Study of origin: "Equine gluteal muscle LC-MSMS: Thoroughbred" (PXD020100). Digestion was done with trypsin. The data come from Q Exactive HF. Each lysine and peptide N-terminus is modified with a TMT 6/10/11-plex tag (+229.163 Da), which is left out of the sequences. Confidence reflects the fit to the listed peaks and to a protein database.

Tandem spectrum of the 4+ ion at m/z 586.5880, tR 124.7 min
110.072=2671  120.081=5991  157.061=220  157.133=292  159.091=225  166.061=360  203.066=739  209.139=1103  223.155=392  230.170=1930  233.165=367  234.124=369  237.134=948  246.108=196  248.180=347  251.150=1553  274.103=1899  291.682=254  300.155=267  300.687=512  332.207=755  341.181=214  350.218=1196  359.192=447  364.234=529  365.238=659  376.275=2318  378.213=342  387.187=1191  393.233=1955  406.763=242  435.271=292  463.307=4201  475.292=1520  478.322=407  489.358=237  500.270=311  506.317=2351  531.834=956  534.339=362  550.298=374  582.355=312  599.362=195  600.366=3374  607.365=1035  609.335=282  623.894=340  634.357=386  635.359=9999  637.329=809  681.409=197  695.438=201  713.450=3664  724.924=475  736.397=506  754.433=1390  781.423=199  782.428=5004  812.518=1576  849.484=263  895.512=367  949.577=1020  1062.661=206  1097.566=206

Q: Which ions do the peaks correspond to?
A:
- y1 +K, 376.28
- y2 +S, 463.31
- y3 +H, 600.37
- y3 2+, 300.69
- y4 +L, 713.45
- y5 +V, 812.52
- y5 2+, 406.76
- y6 +H, 949.58
- y6 2+, 475.29
- y7 +I, 1062.66
- y7 2+, 531.83
- y9 2+ +AI, 623.89
- y10 2+ +D, 681.41
- y11 2+ +S, 724.92
- b1 +Y, 393.23
- b2 +L, 506.32
- b3 +E, 635.36
- b4 +F, 782.43
- b5 +I, 895.51
- b7 +SD, 1097.57
- y2-H2O 2+, 223.16
- y3-H2O, 582.36
- y3-H2O 2+, 291.68
- y4-H2O, 695.44
- a1, 365.24
- a2, 478.32
- a3, 607.37
- a4, 754.43
- int(SD), 203.07
- int(HV-CO), 209.14
- int(HV), 237.13
- int(IH), 251.15
- int(SDA), 274.10
- int(DAI), 300.16
- int(IHV), 350.22
- int(IIH), 364.23
- int(ISDA), 387.19
- int(AIIH), 435.27
- imm H, 110.07
- imm F, 120.08
- tag ion, 230.17

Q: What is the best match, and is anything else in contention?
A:
- YLEFISDAIIHVLHSK (99%)

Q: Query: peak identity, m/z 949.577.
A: For m/z 949.577, the assignment is y6: the last 6 residues (HVLHSK), charge 1+.

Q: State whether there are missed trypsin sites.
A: The peptide contains none.

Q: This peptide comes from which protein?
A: Myoglobin (MB, P68082), residues 104 to 119.

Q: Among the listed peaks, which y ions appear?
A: y1, y2, y3, y4, y5, y6, y7, y9, y10 and y11.